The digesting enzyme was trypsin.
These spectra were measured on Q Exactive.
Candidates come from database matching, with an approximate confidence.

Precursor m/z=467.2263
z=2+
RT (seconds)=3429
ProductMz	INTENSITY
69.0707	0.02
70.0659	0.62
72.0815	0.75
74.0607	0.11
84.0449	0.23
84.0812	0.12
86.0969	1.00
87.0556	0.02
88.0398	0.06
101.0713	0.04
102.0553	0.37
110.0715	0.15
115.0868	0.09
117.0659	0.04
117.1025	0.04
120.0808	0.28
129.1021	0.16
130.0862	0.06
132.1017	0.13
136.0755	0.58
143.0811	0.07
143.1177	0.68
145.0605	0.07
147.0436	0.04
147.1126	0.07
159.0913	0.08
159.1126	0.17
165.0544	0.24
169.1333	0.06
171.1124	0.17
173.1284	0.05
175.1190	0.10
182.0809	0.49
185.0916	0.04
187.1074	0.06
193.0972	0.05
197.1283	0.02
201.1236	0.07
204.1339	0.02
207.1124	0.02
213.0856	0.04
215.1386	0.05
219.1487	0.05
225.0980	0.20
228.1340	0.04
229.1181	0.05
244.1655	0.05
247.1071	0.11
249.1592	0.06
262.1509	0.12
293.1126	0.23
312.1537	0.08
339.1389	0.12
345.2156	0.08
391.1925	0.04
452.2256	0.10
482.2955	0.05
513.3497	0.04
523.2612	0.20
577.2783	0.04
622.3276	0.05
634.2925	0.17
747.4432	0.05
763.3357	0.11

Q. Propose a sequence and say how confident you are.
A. GLEGWESR (0.99)

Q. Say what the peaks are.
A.
ion	m/z
immonium E-H2O	84.04
immonium L/I	86.10
immonium E	102.06
a2	143.12
immonium W	159.09
b2	171.11
y1	175.12
y2	262.15
y3	391.19
y5	634.29
y6	763.34

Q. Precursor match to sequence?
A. From the calculated m/z, 467.2249, an error of +3.1 ppm follows.

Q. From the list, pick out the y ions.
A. y1, y2, y3, y5 and y6.